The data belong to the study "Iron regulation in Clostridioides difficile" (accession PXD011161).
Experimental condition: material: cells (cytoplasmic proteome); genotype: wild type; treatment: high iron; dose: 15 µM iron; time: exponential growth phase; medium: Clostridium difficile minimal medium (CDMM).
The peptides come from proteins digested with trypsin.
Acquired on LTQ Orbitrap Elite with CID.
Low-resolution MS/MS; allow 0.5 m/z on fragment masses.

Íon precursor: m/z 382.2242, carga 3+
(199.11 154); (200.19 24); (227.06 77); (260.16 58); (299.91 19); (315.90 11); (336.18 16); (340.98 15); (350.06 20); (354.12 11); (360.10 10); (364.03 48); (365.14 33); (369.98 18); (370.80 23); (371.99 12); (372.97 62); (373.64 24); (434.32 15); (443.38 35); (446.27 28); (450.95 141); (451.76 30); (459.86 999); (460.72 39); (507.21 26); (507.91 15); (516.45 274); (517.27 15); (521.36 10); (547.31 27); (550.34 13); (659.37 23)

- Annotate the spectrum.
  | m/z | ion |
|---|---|
| 260.16 | y2 |
| 446.27 | y4 |
| 547.31 | y5 |
| 459.86 | y8 2+ |
| 516.45 | y9 2+ |
| 227.06 | b2 |
| 443.38 | b8 2+ |
| 450.95 | y8-H2O 2+ |
| 199.11 | a2 |

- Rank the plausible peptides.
  LINKETGEIK
Assignment confidence: secure

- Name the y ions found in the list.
  y2, y4, y5, y8 and y9.

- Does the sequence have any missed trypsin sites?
  1; cleavage was missed after K4.

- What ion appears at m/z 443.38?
  The signal at m/z 443.38 is annotated b8 2+: the first 8 residues (LINKETGE), charge 2+.